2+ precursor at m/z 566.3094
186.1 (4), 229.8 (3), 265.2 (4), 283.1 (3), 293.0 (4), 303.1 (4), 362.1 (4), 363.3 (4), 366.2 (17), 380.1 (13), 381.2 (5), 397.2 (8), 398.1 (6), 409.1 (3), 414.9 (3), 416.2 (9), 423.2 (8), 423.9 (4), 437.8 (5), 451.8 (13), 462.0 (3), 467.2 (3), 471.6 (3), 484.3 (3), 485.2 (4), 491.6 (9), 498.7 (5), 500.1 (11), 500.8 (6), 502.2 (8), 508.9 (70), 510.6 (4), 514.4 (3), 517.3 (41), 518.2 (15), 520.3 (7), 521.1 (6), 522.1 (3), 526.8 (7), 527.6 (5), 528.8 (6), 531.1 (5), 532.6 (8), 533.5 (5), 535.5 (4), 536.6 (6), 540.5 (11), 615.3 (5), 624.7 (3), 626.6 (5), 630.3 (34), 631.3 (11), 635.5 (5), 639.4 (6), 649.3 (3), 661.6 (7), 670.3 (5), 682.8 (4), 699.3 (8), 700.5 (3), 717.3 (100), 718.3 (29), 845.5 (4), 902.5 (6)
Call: DNGKSITLARG
Conf.: 0.99
Mods: none | Calculated mass: 1130.6044 Da | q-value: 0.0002 | Species: Schizosaccharomyces pombe | Observed mass: 1130.604 Da | Residues whose order the peaks leave open: A9-G11
Peaks accounted for:
717.3 → y7
508.9 → y10^2
517.3 → y5
630.3 → y6
718.3 → y7 iso1
518.2 → y5 iso1
451.8 → y9^2
631.3 → y6 iso1
416.2 → y4
699.3 → b7-17 or y7-18
502.2 → b5
397.2 → b4-18
902.5 → y9
615.3 → b6
303.1 → y3
845.5 → y8
485.2 → b5-17
484.3 → b5-18

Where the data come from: The biological material was derived from Schizosaccharomyces pombe OY26. Sample conditions: strain: oy26; material: whole cell lysate; extract: in-gel digest with AspN. Digestion enzyme: Asp-N. For these measurements the instrument was LTQ Orbitrap Elite and fragmentation was done by CID. The fragment scans are low resolution (about ±0.5 m/z).